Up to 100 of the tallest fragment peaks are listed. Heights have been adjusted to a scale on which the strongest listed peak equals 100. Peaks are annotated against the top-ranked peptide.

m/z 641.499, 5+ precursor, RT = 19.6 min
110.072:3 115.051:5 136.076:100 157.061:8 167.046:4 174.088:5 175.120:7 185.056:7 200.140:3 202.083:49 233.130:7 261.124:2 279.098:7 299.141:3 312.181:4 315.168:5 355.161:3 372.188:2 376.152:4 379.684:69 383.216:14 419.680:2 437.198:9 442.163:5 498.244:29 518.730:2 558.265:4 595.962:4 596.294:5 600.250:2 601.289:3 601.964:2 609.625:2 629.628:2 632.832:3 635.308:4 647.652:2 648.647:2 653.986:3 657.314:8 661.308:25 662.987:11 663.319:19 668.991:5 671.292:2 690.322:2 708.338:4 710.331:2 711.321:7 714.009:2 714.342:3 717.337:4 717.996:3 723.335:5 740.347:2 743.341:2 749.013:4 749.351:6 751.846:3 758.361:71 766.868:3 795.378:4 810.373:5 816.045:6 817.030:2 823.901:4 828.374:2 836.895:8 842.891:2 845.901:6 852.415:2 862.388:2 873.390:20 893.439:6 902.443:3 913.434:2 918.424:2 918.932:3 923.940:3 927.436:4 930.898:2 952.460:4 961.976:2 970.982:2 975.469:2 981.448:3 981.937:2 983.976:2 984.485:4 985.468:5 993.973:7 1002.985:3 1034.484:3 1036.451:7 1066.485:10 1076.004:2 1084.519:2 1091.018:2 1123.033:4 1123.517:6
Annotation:
- y1 +R, 175.120
- y2 +H, 312.181
- y3 +A, 383.216
- y4 +D, 498.244
- y5 +Y, 661.308
- y6 +P, 758.361
- y6(2+), 379.684
- y7 +D, 873.390
- y7(2+), 437.198
- y8 +Y, 1036.451
- y8(2+), 518.730
- b2 +SN, 202.083
- b3 +L, 315.168
- b4 +G, 372.188
- b15(2+), 845.901
- b17(2+) +GV, 923.940
- b18(2+) +G, 952.460
- b18(3+), 635.308
- b19(2+) +T, 1002.985
- b19(3+), 668.991
- b20(2+) +Y, 1084.519
- b22(3+) +YD, 816.045
- y6-18, 740.347
- b2-17, 185.056
- b4-17, 355.161
- b15-18(2+), 836.895
- b19-18(2+), 993.973
- b20-17(2+), 1076.004
- a2, 174.088
- internal PY-28, 233.130
- internal PY, 261.124
- internal YD, 279.098
- internal YDP, 376.152
- internal YYD, 442.163
- immonium H, 110.072
- immonium Y, 136.076
Sequence: SNLGLTHHM(ox)FGRDHAGVGTYYDPYDAHR
Probability correct: 99%
Alternative assignments: -
Modified residues: oxidation on M9
Bond coverage: 15 of 27
From protein: sulfate adenylyltransferase (SAMN02745219_03055, A0A1M6L4S9)
Position in protein: 288-315
Observed mass: 3202.459 Da
Stretches of unproven order: S1-N2, L5-A15, G16-V17

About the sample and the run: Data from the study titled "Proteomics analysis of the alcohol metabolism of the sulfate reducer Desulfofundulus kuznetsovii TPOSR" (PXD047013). The sample originates from Desulfofundulus sp. TPOSR. Experimental condition: strain: TPOSR (DSM 110707); genome: GCF_011393055.1; material: cells; treatment: lactate (20 mM) as electron donor; time: mid-exponential phase. Digest: trypsin. The spectra come from Orbitrap Exploris 480, and fragmentation was by HCD.